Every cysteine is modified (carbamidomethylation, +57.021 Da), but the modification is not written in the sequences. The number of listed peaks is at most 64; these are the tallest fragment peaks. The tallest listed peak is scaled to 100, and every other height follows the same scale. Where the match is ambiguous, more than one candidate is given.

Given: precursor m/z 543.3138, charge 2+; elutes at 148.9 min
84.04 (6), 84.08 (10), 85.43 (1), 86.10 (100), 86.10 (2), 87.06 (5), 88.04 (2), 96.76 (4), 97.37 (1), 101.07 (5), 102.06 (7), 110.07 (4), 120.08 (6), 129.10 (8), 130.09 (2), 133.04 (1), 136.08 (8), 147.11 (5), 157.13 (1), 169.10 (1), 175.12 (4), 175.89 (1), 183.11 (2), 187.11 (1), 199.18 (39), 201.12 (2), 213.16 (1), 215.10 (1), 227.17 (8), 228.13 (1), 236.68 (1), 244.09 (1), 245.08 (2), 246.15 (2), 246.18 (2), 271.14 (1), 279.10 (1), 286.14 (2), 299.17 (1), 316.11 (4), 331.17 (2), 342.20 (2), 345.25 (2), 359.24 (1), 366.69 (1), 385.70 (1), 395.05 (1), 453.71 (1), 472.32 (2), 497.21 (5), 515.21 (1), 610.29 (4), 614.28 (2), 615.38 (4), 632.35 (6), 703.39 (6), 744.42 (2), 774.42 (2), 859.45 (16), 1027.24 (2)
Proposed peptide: LLDEAAQVVK
Confidence: 0.99
Not ruled out: none close
Modified residues: none
Bond coverage: 6 of 9
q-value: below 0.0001
Source protein: Vacuolar protein sorting-associated protein 35 (TRIADDRAFT_30598, B3S7E2)
Observed mass: 1084.613 Da
Order not shown by the fragments: A5-Q7
Identified fragments:
84.04 6 imm E-H2O
84.08 10 imm K-NH3
85.43 1 ?
86.10 100 imm L/I
86.10 2 ?
87.06 5 ?
88.04 2 imm D
96.76 4 ?
97.37 1 ?
101.07 5 imm Q
102.06 7 imm E
110.07 4 ?
120.08 6 ?
129.10 8 y1-H2O+
130.09 2 y1-NH3+
133.04 1 ?
136.08 8 ?
147.11 5 y1+
157.13 1 ?
169.10 1 ?
175.12 4 ?
175.89 1 ?
183.11 2 ?
187.11 1 ?
199.18 39 a2+
201.12 2 ?
213.16 1 ?
215.10 1 ?
227.17 8 b2+
228.13 1 internal QV
236.68 1 ?
244.09 1 ?
245.08 2 internal DE
246.15 2 ?
246.18 2 y2+
271.14 1 internal AAQ
279.10 1 ?
286.14 2 ?
299.17 1 internal AQV
316.11 4 internal DEA
331.17 2 ?
342.20 2 b3+
345.25 2 y3+
359.24 1 ?
366.69 1 ?
385.70 1 ?
395.05 1 ?
453.71 1 ?
472.32 2 ?
497.21 5 ?
515.21 1 ?
610.29 4 ?
614.28 2 ?
615.38 4 y6+
632.35 6 ?
703.39 6 ?
744.42 2 y7+
774.42 2 ?
859.45 16 y8+
1027.24 2 ?
Apparently also in the isolation window: HGSTNINEAACLLAR (3+, m/z 542.94): y1+ 175.12, y2+ 246.15, y3+ 359.24, b5+ 497.21, b6+ 610.29, y5+ 632.35, y6+ 703.39, y7+ 774.42

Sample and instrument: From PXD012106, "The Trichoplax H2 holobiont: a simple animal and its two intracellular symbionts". Source organism: Trichoplax sp. H2. Sample conditions: material: whole animals. Peptides were generated by digestion with trypsin. MS2 spectra: HCD, acquired on Q Exactive.